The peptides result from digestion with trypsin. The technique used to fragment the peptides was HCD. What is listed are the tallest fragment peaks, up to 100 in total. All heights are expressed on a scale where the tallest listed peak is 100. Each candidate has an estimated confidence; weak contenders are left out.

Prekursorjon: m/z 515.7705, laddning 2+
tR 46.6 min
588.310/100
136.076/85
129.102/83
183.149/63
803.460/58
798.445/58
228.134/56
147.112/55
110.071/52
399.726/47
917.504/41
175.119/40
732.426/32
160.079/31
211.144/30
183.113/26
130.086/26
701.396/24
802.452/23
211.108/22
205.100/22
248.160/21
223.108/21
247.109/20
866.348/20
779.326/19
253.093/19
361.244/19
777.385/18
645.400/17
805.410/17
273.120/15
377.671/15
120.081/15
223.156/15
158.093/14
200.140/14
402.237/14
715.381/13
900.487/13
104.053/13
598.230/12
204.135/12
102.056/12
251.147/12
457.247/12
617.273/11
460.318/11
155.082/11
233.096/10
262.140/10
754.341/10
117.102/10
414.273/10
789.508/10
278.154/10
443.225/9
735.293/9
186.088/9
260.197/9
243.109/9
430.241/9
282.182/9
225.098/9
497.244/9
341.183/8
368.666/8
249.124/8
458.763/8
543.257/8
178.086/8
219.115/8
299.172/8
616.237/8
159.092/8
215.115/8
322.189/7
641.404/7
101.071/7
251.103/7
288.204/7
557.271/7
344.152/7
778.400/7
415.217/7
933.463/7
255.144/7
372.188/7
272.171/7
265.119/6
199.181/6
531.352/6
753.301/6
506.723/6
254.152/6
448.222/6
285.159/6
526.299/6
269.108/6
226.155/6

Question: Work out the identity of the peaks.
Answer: 175.119 y1 +R, 272.171 y2 +P, 430.241 y4 +SA, 588.310 y6 +AS, 701.396 y7 +I, 798.445 y8 +P, 399.726 y8 2+, 233.096 b2 +MT, 443.225 b4 +PI, 158.093 y1-NH3, 255.144 y2-NH3, 205.100 a2, 282.182 internal-PIA, 104.053 Imm-M

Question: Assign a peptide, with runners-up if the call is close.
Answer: MTPIASSAPR, firm

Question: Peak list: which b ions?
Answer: b2 and b4.

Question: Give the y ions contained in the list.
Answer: y1, y2, y4, y6, y7 and y8.

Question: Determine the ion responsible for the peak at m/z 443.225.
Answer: The identity of the m/z 443.225 peak is b4: the first 4 residues (MTPI), charge 1+.

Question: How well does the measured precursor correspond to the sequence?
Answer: m/z calculated: 515.7711. Resulting error: -1.2 ppm.